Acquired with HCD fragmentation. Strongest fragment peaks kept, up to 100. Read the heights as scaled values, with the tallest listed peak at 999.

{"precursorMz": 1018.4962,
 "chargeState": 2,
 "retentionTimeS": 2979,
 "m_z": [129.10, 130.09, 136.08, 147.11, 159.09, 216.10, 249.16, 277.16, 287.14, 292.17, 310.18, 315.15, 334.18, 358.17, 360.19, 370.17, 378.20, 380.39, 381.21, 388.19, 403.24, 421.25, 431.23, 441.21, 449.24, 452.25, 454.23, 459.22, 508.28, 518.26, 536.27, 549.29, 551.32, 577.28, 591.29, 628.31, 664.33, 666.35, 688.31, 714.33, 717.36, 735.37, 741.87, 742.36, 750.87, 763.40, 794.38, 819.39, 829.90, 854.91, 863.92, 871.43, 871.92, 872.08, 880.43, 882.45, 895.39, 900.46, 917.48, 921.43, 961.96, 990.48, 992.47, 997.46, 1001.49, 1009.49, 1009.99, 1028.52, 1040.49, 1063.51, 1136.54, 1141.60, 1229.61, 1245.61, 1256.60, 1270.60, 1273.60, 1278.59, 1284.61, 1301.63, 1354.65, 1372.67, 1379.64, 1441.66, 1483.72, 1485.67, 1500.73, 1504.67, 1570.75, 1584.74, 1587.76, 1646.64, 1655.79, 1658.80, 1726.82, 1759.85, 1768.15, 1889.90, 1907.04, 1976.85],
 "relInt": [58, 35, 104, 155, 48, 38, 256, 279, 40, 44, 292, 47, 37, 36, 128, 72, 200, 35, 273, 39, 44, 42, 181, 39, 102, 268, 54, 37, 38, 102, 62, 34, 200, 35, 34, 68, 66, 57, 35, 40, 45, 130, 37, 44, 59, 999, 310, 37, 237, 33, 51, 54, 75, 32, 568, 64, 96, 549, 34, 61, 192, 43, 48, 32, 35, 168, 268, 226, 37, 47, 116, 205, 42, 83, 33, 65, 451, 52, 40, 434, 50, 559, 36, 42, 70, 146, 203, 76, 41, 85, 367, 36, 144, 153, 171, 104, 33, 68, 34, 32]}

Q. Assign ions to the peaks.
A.
ion	m/z
y1 +K	147.11
y2 +Y	310.18
y3 +A	381.21
y4 +A	452.25
y5 +V	551.32
y6 +D	666.35
y7 +P	763.40
y8 +H	900.46
y9 +Q	1028.52
y10 +L	1141.60
y11 +C[Carbamidomethyl]	1301.63
y12 +A	1372.67
y13 +Q	1500.73
y13++	750.87
y14 +S	1587.76
y14++	794.38
y15 +A	1658.80
y15++	829.90
y16 +T	1759.85
y16++	880.43
y17++ +Y	961.96
b2 +LY	277.16
b3 +T	378.20
b4 +A	449.24
b5 +S	536.27
b6 +Q	664.33
b7 +A	735.37
b8 +C[Carbamidomethyl]	895.39
b10 +LQ	1136.54
b11 +H	1273.60
b13 +PD	1485.67
b14 +V	1584.74
b15 +A	1655.79
b16 +A	1726.82
b16++	863.92
b17 +Y	1889.90
y1-H2O	129.10
y1-NH3	130.09
y2-H2O	292.17
y8-H2O	882.45
y11-NH3	1284.61
y12-H2O	1354.65
y13-H2O++	741.87
y13-NH3++	742.36
y16-H2O++	871.43
y16-NH3++	871.92
b3-H2O	360.19
b4-H2O	431.23
b5-H2O	518.26
b7-H2O	717.36
b9-H2O	990.48
b15-H2O++	819.39
b16-H2O++	854.91
a2	249.16
a4	421.25
a5	508.28
a11	1245.61
precursor-H2O++	1009.49
precursor-NH3++	1009.99
int. SQ	216.10
int. ASQ	287.14
int. ASQA	358.17
int. TASQ	388.19
int. PDVAA	454.23
imm(Y)	136.08

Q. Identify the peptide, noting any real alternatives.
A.
1. LYTASQAC[Carbamidomethyl]LQHPDVAAYK, confident, 99%